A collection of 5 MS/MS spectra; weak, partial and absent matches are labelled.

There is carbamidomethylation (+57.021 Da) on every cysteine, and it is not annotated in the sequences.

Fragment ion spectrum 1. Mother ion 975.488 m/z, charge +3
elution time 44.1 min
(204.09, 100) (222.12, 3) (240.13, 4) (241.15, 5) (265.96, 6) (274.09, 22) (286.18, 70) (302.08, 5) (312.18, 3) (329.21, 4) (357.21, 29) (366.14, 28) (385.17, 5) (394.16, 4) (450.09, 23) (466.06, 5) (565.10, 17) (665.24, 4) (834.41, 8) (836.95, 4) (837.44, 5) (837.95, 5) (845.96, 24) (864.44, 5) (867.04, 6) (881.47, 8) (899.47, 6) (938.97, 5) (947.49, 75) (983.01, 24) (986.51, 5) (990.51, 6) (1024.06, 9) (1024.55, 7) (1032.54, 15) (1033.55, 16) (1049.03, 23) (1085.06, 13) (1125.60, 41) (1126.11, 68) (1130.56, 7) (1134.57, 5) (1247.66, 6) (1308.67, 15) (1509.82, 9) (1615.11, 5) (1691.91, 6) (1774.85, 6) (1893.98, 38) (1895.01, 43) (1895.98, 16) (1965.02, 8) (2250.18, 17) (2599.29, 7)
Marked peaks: no assignments
Shortlist: unassigned
Observed mass: 2923.442 Da

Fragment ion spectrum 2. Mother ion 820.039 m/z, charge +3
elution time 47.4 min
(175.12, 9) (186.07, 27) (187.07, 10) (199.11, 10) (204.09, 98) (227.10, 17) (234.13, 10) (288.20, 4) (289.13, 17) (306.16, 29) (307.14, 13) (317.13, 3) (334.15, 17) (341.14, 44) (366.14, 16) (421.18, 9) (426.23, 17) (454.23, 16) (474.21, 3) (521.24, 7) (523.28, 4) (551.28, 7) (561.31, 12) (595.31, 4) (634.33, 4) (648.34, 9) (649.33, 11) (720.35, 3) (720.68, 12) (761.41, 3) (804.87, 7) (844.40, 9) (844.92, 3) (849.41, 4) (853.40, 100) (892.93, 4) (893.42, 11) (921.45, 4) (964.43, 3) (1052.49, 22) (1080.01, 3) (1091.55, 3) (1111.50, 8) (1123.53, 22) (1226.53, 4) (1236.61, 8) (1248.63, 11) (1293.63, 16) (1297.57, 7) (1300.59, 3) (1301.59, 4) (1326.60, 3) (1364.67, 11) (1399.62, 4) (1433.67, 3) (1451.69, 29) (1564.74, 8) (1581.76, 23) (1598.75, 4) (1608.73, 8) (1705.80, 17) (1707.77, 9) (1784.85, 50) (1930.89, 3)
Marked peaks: 175.12: y1, 288.20: y2, 561.31: y4, 648.34: y5, 849.41: y7, 1248.63: y12, 334.15: b2, 421.18: b3, 474.21: b4-H2O, 306.16: a2, 186.07: HexNAc-H2O, 204.09: HexNAc, 366.14: HexHexNAc, 892.93: Y1²⁺, 1581.76: Y0, 1784.85: Y1, 1930.89: Y1+Fuc
Shortlist:
#1 WFSAGLASNSSWLR with an N-glycan of about 876 Da, composition not settled [good]
Observed mass: 2457.095 Da

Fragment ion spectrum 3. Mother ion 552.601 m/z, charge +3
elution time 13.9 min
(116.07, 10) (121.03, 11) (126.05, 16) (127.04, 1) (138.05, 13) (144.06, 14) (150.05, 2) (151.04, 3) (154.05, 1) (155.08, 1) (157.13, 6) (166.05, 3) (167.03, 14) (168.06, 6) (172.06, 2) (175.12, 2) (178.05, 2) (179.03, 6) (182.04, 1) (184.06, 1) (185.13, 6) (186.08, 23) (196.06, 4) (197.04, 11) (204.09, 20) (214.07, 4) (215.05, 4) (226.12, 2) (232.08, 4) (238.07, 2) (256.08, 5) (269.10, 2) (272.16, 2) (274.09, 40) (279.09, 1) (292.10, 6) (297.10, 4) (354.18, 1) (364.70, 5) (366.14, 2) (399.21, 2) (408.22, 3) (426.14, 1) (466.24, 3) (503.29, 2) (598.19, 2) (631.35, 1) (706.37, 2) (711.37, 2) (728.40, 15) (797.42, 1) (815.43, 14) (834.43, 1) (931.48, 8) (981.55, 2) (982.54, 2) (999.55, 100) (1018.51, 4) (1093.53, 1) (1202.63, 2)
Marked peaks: 175.12: y1, 503.29: y4, 631.35: y5, 728.40: y6, 364.70: y6²⁺, 815.43: y7, 408.22: y7²⁺, 185.13: b2, 272.16: b3, 711.37: y6-NH3, 797.42: y7-H2O, 399.21: y7-H2O²⁺, 157.13: a2, 138.05: HexNAc fragment, 144.06: HexNAc fragment, 168.06: HexNAc-2H2O, 186.08: HexNAc-H2O, 204.09: HexNAc, 274.09: NeuAc-H2O, 292.10: NeuAc, 366.14: HexHexNAc, 999.55: Y0, 1202.63: Y1, 226.12: internal-PQ, 354.18: internal-PQQ
Shortlist:
#1 ALSPQQVTR + O-linked sugar of composition HexNAc1Hex1NeuAc1 (+656.228 Da) (site open) [good]
Observed mass: 1654.781 Da

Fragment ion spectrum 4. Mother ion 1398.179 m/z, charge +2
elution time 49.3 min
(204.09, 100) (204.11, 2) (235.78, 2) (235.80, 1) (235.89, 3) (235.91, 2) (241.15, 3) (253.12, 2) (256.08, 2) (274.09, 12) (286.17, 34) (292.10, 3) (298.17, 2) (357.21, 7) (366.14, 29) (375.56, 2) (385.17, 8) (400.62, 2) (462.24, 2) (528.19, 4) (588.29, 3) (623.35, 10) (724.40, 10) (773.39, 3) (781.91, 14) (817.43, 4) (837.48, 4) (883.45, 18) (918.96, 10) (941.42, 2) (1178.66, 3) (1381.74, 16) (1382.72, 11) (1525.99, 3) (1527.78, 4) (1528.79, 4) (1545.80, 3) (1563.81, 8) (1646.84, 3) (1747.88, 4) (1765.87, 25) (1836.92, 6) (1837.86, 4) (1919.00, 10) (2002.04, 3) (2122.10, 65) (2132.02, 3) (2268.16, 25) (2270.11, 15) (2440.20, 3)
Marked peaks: 623.35: y5, 724.40: y6, 837.48: y7, 1178.66: y11, 781.91: y15²⁺, 817.43: y16²⁺, 286.17: b3, 357.21: b4, 1545.80: y15-NH3, 773.39: y15-NH3²⁺, 204.09: HexNAc, 366.14: HexHexNAc, 528.19: Hex2HexNAc, 1919.00: Y0, 2122.10: Y1, 2268.16: Y1+Fuc, 385.17: internal-PATD
Shortlist:
#1 SVVAPATDGGLNLTSTFLR plus an N-glycan near 876 Da; its composition is open [good]
Observed mass: 2794.343 Da

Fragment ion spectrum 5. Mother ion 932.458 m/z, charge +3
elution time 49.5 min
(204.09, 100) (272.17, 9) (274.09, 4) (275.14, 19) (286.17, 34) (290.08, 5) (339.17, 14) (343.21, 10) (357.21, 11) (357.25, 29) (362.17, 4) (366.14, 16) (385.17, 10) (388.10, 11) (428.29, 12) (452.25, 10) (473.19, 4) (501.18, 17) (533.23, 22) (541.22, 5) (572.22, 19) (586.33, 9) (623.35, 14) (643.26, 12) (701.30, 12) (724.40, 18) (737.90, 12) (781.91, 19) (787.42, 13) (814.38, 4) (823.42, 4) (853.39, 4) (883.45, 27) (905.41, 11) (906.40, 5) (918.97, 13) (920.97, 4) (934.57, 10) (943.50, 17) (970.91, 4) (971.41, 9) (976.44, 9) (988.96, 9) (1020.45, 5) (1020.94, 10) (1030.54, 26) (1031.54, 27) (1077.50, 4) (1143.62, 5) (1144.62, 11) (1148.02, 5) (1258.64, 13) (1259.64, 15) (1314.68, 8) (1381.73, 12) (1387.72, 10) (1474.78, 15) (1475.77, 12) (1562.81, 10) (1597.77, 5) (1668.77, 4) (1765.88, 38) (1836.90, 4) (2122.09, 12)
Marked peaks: no assignments
Shortlist: not identified
Observed mass: 2794.352 Da

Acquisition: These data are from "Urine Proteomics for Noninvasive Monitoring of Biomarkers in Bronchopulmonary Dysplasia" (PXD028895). The sample analysed here came from Homo sapiens. The enzyme used for digestion was trypsin. Acquisition details: instrument Q Exactive, fragmentation HCD.